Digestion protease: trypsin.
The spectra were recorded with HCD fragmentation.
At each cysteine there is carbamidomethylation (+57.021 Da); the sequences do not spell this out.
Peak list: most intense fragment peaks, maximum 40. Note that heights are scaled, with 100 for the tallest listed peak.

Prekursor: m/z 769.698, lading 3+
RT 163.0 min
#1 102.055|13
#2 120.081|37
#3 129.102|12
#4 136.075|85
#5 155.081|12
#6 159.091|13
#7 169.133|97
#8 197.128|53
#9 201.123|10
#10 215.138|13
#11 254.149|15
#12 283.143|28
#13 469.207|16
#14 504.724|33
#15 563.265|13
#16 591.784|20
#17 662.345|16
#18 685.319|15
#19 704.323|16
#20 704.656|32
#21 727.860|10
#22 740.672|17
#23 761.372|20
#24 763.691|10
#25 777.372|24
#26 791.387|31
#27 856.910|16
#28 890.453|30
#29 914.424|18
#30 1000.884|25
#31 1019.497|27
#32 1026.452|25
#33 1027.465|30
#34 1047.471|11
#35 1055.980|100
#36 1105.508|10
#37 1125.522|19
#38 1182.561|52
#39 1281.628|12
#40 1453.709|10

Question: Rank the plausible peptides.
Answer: PVGPEDMGATAVYELDTEKER - 99%

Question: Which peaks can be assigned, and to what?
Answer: y5 at 662.345, y6 at 777.372, y7 at 890.453, y8 at 1019.497, y9 at 1182.561, y9^2+ at 591.784, y10 at 1281.628, y12 at 1453.709, y14^2+ at 791.387, y15^2+ at 856.910, y16^2+ at 914.424, y18^2+ at 1027.465, y18^3+ at 685.319, y19^2+ at 1055.980, y19^3+ at 704.323, y20^2+ at 1105.508, b2 at 197.128, b3 at 254.149, b11 at 1026.452, b12 at 1125.522, y19-17^2+ at 1047.471, a2 at 169.133, parent-18^3+ at 763.691, GP internal at 155.081, imm E at 102.055, imm Y at 136.075, y19^3+ M+1 at 704.656